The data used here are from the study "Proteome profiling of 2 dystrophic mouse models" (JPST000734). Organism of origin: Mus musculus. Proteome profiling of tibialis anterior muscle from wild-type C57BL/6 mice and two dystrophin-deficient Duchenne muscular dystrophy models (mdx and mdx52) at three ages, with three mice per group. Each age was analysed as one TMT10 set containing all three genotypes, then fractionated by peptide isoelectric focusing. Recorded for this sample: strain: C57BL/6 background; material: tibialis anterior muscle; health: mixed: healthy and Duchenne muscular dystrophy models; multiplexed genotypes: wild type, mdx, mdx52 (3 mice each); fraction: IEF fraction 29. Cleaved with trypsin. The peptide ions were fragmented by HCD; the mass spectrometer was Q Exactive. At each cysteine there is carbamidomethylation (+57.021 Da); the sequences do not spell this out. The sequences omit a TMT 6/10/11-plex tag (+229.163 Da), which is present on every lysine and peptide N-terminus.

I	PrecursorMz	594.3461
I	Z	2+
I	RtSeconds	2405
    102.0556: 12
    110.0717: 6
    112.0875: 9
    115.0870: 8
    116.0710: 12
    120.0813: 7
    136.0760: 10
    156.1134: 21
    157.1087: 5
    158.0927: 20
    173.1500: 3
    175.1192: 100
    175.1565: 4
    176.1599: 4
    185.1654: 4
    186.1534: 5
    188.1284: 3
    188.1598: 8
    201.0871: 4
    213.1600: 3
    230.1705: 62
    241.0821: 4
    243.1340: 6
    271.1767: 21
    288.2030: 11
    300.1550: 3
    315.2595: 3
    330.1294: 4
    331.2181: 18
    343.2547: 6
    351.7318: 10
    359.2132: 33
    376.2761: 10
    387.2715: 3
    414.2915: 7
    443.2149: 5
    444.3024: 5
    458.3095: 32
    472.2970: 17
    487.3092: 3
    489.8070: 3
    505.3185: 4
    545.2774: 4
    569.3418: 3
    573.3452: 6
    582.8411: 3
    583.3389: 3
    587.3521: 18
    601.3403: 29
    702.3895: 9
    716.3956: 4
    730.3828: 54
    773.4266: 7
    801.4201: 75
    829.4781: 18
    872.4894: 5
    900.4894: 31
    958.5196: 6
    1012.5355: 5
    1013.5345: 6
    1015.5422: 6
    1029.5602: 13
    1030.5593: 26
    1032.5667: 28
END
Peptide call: ELEEAVLR
Conf.: 99%
Runners-up: none close
Modified residues: only the fixed ones
Molecular formula: C49[13C]4H91N12[15N]O17
Precursor error: +1.3 ppm
Explained intensity: 72%
Bond coverage: 7 of 7
Neutral mass: 1186.678 Da
Labelled peaks: 175.1192 [y1+ +R], 288.2030 [y2+ +L], 387.2715 [y3+ +V], 458.3095 [y4+ +A], 587.3521 [y5+ +E], 716.3956 [y6+ +E], 829.4781 [y7+ +L], 359.2132 [b1+ +E], 472.2970 [b2+ +L], 601.3403 [b3+ +E], 730.3828 [b4+ +E], 801.4201 [b5+ +A], 900.4894 [b6+ +V], 157.1087 [y1-H2O+], 158.0927 [y1-NH3+], 271.1767 [y2-NH3+], 569.3418 [y5-H2O+], 331.2181 [a1+], 444.3024 [a2+], 573.3452 [a3+], 702.3895 [a4+], 773.4266 [a5+], 872.4894 [a6+], 185.1654 [internal VL-CO], 201.0871 [internal EA], 213.1600 [internal VL], 243.1340 [internal LE], 300.1550 [internal EAV], 330.1294 [internal EEA], 443.2149 [internal LEEA], 102.0556 [E immonium], 112.0875 [R-NH3 immonium], 230.1705 [intact tag]